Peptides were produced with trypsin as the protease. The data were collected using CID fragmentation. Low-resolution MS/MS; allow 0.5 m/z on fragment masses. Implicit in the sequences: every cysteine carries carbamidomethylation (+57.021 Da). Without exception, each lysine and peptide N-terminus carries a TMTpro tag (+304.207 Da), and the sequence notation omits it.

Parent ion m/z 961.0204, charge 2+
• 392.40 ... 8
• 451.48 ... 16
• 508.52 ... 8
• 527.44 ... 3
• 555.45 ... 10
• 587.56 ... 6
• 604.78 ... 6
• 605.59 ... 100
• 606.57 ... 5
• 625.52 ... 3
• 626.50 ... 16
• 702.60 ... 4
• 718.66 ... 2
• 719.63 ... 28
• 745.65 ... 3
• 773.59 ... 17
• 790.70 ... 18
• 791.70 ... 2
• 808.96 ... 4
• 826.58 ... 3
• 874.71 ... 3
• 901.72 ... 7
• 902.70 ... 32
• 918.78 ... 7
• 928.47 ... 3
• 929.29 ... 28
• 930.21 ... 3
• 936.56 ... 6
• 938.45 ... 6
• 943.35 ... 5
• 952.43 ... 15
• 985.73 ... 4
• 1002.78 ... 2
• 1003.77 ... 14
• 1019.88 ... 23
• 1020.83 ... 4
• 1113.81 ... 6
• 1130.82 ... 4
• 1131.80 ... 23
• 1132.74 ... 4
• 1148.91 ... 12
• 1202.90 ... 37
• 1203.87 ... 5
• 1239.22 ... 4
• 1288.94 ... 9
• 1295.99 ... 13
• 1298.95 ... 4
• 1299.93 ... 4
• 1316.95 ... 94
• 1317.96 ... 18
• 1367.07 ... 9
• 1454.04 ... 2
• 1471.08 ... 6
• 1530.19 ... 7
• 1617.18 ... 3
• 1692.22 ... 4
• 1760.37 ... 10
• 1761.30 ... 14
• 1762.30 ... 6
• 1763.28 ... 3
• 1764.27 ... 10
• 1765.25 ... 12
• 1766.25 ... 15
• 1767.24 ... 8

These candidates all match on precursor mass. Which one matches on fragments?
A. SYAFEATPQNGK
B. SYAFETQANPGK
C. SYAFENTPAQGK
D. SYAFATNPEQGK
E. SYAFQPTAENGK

B. Count the b and y ions that match: 14 for A, 21 for B, 13 for C, 11 for D and 14 for E.

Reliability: firm
Matched peaks:
b1: 392.40
y1: 451.48
y2: 508.52
a2: 527.44
b2: 555.45
y3-18: 587.56
y3: 605.59
y3 iso1: 606.57
b3: 626.50
y4-17: 702.60
y4: 719.63
a4: 745.65
b4: 773.59
y5: 790.70
y5 iso1: 791.70
a5: 874.71
y6-17: 901.72
b5: 902.70
y6: 918.78
parent-18^2: 952.43
b6-18: 985.73
y7-17: 1002.78
b6: 1003.77
y7: 1019.88
y7 iso1: 1020.83
b7-18: 1113.81
y8-18: 1130.82
b7: 1131.80
b7 iso1: 1132.74
y8: 1148.91
b8: 1202.90
b8 iso1: 1203.87
a9: 1288.94
y9: 1295.99
b9-18: 1298.95
b9-17: 1299.93
b9: 1316.95
b9 iso1: 1317.96
y10: 1367.07
b11-17: 1454.04
b11: 1471.08
y11: 1530.19